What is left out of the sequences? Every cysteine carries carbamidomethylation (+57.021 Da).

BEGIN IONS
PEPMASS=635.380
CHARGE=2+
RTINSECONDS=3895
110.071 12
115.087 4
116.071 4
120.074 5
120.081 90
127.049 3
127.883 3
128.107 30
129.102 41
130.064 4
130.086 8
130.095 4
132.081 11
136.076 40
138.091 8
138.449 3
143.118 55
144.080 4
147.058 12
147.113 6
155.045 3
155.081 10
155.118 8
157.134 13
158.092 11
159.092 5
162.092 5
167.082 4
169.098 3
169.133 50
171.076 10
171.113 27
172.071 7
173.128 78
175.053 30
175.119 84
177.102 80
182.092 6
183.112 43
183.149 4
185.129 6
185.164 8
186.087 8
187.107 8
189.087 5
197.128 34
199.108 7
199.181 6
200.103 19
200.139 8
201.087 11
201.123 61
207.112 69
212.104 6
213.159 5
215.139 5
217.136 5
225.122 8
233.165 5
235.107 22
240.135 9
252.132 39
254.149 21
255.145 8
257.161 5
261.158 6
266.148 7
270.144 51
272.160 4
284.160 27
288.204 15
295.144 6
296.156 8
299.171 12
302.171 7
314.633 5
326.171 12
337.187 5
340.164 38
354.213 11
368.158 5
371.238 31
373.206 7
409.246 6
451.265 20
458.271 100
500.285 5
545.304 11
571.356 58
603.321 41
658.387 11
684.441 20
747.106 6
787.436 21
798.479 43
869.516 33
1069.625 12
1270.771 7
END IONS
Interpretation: VTSLANLISPVR
How sure: 99%
Mods: none | Formula: C56H100N16O17 | Monoisotopic mass: 1268.7452 Da | Cleavages seen: 8 of 11 | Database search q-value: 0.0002 | Protein match: Neuroepithelial cell-transforming gene 1 protein (NET1, Q7Z628) | Taxon: Homo sapiens | Precursor neutral mass: 1268.745 Da | Order taken from the database: V1-T2, S3-L4, P10-V11
Interpreted peaks:
- 158.09: y(1)-NH3
- 173.13: a(2)
- 175.12: y(1)
- 183.11: b(2)-H2O
- 201.12: b(2)
- 254.15: int(SLA-H2O)
- 257.16: y(2)-NH3
- 266.15: int(SPV-H2O)
- 270.14: b(3)-H2O
- 272.16: int(SLA)
- 284.16: int(SPV)
- 299.17: int(LAN)
- 302.17: int(TSL)
- 354.21: y(3)-NH3
- 371.24: y(3)
- 373.21: int(TSLA)
- 458.27: y(4)
- 571.36: y(5)
- 684.44: y(6)
- 798.48: y(7)
- 869.52: y(8)
- 1069.63: y(10)

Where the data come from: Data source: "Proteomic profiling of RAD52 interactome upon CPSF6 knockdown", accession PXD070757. This sample is of Homo sapiens origin. Protease: trypsin. Instrument and fragmentation method: Q Exactive, HCD.